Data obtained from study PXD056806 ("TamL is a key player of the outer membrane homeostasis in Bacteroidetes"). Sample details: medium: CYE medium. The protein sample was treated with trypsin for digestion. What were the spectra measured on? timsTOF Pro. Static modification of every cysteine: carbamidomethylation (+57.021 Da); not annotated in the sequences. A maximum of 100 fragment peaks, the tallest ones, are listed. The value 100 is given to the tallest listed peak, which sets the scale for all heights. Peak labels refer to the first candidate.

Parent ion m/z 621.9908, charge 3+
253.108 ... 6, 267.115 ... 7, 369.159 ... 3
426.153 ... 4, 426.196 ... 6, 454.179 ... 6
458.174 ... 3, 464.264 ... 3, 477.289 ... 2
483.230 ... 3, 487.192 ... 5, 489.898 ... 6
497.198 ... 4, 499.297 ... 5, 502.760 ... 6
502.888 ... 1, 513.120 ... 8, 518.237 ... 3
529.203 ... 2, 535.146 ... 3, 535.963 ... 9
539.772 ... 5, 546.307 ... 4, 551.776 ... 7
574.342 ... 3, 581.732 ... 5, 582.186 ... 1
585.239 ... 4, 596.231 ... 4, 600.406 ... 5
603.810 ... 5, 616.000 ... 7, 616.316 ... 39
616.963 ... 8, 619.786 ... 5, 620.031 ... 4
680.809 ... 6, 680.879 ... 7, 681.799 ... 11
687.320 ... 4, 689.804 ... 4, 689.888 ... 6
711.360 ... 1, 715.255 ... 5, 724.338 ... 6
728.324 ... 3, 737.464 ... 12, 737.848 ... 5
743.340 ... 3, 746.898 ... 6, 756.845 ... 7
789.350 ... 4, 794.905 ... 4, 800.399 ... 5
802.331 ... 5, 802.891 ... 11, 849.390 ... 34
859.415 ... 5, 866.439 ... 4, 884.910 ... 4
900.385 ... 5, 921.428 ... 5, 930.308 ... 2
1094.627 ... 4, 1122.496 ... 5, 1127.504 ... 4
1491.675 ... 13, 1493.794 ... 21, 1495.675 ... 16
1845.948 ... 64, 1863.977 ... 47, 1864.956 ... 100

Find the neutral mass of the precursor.
Applying (m/z − 1.00728) × 3 yields 1862.951 Da.

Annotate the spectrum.
ion	m/z
y5	600.406
y6	737.464
y12^2	746.898
y13^3	535.963
b7	900.385
b9	1127.504
b11^2	689.804
b12	1491.675
b13^2	802.891
b14^2	859.415
y11-17^2	680.879
b11-18^2	680.809
prec-18^3	616.000
prec-17^3	616.316

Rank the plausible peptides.
EEIDHFEQVHNIIIK
Match probability: 99%